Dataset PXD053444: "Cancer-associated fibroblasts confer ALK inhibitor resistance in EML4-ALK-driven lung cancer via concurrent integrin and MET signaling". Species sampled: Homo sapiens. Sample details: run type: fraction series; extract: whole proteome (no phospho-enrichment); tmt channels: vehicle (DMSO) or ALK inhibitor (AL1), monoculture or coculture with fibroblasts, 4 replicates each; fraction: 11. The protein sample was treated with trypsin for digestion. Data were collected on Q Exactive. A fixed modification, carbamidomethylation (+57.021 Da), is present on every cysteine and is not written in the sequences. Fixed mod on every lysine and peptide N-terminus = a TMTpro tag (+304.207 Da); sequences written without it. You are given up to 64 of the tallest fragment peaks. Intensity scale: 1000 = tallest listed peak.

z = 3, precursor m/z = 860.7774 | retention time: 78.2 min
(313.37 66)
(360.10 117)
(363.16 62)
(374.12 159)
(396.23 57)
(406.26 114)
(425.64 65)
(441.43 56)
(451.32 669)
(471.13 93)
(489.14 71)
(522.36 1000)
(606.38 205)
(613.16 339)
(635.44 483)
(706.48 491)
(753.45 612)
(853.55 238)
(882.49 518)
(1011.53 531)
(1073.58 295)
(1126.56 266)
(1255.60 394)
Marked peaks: 451.32: y1; 635.44: y3; 706.48: y4; 853.55: y5; 406.26: b1; 753.45: b4; 882.49: b5; 1011.53: b6; 1126.56: b7; 1255.60: b8; 360.10: int(EDD); 489.14: int(DEED)
Peptide: TSLFEEDEEDDLFAIAK (very strong, 99%)
Modified residues: only the fixed ones
Chemical formula: C103[13C]14H180N20[15N]4O40
Calculated monoisotopic mass: 2579.3140 Da
Mass error: -1.4 ppm
Matched intensity: 65%
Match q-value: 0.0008
From protein: WASH complex subunit 2A (WASHC2A, Q641Q2)
Organism: Homo sapiens
Order not shown by the fragments: S2-F4, E9-L12, I15-A16